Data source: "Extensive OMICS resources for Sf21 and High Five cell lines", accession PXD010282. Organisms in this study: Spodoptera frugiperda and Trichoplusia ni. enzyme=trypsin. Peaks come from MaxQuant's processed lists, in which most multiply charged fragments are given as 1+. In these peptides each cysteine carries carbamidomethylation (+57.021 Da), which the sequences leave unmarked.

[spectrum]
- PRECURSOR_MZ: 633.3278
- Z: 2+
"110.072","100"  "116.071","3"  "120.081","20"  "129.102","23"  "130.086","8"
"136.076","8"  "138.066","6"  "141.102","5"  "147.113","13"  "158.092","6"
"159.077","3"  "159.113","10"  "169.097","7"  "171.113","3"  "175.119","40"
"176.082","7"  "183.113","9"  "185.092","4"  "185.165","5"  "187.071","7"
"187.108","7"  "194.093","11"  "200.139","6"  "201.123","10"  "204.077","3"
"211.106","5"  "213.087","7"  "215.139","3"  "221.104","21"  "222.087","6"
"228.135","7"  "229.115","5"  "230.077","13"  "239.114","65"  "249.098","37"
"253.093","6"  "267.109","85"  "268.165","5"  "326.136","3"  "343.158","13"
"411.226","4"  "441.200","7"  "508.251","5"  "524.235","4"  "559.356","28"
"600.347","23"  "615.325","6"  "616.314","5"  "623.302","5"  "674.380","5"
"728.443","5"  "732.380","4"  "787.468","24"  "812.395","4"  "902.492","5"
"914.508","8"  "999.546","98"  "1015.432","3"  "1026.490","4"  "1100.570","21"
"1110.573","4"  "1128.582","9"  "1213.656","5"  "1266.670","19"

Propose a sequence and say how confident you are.
HEPDLDTVLAR
Match confidence: confident, 99%

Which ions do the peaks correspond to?
y1 175.119
y5 559.356
y6 674.380
y7 787.468
y8 902.492
y9 999.546
y10 1128.582
b2 267.109
y1-NH3 158.092
y10-H2O 1110.573
b2-H2O 249.098
a2 239.114
internal TV-H2O 183.113
internal PD-CO 185.092
internal TV 201.123
internal PD 213.087
internal PDLD 441.200
immonium H 110.072